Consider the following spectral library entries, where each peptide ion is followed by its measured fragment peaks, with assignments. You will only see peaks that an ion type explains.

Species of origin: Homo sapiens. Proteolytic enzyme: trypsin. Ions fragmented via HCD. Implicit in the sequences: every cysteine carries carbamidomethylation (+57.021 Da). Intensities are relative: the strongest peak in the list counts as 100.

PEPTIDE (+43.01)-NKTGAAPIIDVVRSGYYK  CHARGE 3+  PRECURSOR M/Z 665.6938
	705.394(100%) y12²⁺
	1409.779(59%) y12
	855.464(55%) y16²⁺
	804.941(43%) y15²⁺
	1086.559(41%) y9
	269.124(38%) b2-NH3
	1199.646(38%) y10
	740.913(36%) y13²⁺
	286.151(34%) b2
	230.114(26%) TGA internal
	971.532(21%) y8
	147.113(20%) y1
	872.464(15%) y7
	310.176(11%) y2
	1312.734(11%) y11
	439.254(10%) PIID internal
	370.173(8%) b3-NH3
	756.371(8%) y6-NH3
	301.151(8%) TGAA internal
	600.324(8%) y10²⁺
	854.449(7%) y7-H2O
	212.103(7%) TGA-H2O internal
	387.200(7%) b3
	696.884(6%) y12-NH3²⁺
	1183.623(6%) y10-NH3 M+1
	1480.810(6%) y13
	1182.621(6%) y10-NH3
ID confidence: very strong, 98%

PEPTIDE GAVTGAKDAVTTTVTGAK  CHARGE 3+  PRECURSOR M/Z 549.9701
	778.431(100%) y8
	771.400(68%) b9
	677.384(61%) y7
	129.103(57%) y1-H2O
	576.336(55%) y6
	710.885(48%) y15²⁺
	376.220(46%) y4
	475.288(29%) y5
	1063.564(24%) y11
	228.135(23%) b3
	870.467(22%) b10
	201.124(20%) y2-NH3
	275.171(19%) y3
	660.364(17%) y14²⁺
	700.363(17%) b8
	329.182(17%) b4
	877.499(15%) y9
	129.066(14%) b2
	147.113(14%) y1
	130.087(14%) y1-NH3
	760.421(14%) y16²⁺
	948.536(14%) y10
	596.332(12%) y12²⁺
	701.879(12%) y15-H2O²⁺
	175.108(11%) TT-CO internal
	203.103(11%) TT internal
	185.092(9%) TT-H2O internal
	200.139(9%) a3
	358.209(8%) y4-H2O
	159.077(7%) TG internal
	218.150(7%) y2
	386.203(7%) b5
	286.139(6%) DAV internal
	230.114(6%) TGA internal
	1045.553(5%) y11-H2O
	753.389(5%) b9-H2O
	682.349(5%) b8-H2O
	651.357(5%) y14-H2O²⁺
	315.165(5%) AKD internal
	457.242(5%) b6
	852.462(4%) b10-H2O
	244.129(4%) KD internal
	842.475(4%) a10
	659.372(3%) y7-H2O
	301.188(3%) a4
	558.324(3%) y6-H2O
	587.327(3%) y12-H2O²⁺
	631.853(3%) y13²⁺
	380.715(3%) y8-H2O²⁺
	257.161(3%) y3-H2O
	477.258(3%) b11-H2O²⁺
	311.171(3%) b4-H2O
	971.524(3%) b11
ID confidence: very strong, 99%